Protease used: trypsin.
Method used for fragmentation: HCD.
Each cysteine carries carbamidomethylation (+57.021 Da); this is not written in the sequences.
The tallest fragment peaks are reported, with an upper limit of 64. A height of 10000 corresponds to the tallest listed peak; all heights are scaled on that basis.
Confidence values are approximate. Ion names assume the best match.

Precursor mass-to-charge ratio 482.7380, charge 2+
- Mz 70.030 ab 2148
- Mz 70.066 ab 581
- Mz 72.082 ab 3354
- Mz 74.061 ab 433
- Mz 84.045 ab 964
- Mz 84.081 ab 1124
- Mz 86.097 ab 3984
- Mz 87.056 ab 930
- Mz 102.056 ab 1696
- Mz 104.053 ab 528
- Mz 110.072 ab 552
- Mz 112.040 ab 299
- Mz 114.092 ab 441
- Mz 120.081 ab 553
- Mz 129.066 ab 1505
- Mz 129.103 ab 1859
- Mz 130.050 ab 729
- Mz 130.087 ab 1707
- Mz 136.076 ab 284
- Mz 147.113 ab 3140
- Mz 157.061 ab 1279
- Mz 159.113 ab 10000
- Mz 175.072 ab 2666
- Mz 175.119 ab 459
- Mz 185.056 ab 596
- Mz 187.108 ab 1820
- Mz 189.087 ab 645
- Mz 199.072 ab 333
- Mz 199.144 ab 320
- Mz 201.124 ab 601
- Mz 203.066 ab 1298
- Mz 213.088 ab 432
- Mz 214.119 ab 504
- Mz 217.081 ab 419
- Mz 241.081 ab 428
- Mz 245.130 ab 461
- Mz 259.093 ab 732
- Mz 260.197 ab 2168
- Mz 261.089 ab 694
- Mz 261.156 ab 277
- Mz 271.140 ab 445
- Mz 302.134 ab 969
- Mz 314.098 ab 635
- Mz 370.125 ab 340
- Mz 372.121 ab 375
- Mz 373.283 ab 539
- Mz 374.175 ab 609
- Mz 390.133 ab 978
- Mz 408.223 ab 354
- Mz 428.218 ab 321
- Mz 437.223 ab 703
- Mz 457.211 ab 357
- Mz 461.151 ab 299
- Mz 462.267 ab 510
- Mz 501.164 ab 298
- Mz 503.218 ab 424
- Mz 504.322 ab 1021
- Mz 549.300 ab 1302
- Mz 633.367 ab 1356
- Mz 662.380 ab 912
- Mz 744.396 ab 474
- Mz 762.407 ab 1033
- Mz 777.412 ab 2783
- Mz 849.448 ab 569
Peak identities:
147.113	y1+
260.197	y2+
373.283	y3+
504.322	y4+
633.367	y5+
762.407	y6+
849.448	y7+
203.066	b2+
461.151	b4+
129.103	y1-H2O+
130.087	y1-NH3+
744.396	y6-H2O+
185.056	b2-H2O+
314.098	b3-H2O+
175.072	a2+
372.121	int(EEM-H2O)
374.175	int(EMI)
390.133	int(EEM)
503.218	int(EEMI)
84.045	Imm-E-H2O
84.081	Imm-K-NH3
86.097	Imm-L/I
102.056	Imm-E
104.053	Imm-M
Proposed peptides:
  N(deam)SEEMIIK | very strong
PTMs: deamidation on N1
Formula: C40H69N9O16S
Mass error: +3.3 ppm
Share of listed intensity explained: 43%
Bonds covered: 7 of 7